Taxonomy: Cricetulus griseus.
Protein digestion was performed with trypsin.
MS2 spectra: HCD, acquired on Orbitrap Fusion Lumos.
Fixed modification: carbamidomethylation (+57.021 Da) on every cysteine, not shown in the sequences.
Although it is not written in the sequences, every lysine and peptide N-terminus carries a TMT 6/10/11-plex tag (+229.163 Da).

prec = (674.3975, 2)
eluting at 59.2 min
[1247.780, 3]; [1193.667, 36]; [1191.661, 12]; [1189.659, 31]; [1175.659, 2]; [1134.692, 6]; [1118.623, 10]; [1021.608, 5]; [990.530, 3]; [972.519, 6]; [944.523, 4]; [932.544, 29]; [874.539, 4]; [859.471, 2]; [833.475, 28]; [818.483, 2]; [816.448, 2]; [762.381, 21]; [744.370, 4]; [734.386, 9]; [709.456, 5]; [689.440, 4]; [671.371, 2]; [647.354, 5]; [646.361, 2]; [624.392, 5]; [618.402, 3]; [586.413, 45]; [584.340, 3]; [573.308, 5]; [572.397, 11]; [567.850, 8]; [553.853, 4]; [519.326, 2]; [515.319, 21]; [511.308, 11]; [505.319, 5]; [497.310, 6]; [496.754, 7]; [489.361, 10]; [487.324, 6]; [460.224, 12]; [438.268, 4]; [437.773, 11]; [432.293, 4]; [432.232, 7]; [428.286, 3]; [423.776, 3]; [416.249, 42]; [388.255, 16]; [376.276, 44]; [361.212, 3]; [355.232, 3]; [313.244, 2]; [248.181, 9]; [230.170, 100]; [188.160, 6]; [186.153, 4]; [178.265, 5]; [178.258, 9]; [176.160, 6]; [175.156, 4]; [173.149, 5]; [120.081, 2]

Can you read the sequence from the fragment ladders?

The neutral mass is 1346.780 Da for the 2+ precursor at m/z 674.3975.

y series from the C-terminal end, starting value H2O + H+ (19.018):
y1 376.276: +357.258 = K(+229.16)
y2 489.361: +113.085 = L/I
y3 586.413: +97.052 = P
y5 833.475: +247.062 = tentatively C(+57.02) + S, order unknown
y6 932.544: +99.069 = V
Final y -> MH+: 415.24 = W with the terminal +229.16

b ions: N-terminus first, starting mass one proton (1.007):
b1 416.249: +415.242 = W with the terminal +229.16
b2 515.319: +99.070 = V
b4 762.381: +247.062 = tentatively C(+57.02) + S, order unknown
b6 972.519: +210.138 = tentatively L/I + P, order unknown
MH+ minus water minus the last b ion: 357.26 = K(+229.16)

Putting the steps together: WV{247.062}PLK. This is not a full sequence. Each L may be isoleucine.

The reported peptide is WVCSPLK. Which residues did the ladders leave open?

The gap of 247.062 is C(cam)S, calculated 247.063.
Peptide mass: 1346.779 Da (calculated).

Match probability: 0.95
Ions assigned: y1 (376.276), y2 (489.361), y3 (586.413), y5 (833.475), y6 (932.544), b1 (416.249), b2 (515.319), b4 (762.381), b6 (972.519), y5-NH3 (816.448), b2-H2O (497.310), b4-H2O (744.370), a1 (388.255), a2 (487.324), a3 (647.354), a4 (734.386), a6 (944.523), cleaved tag (230.170)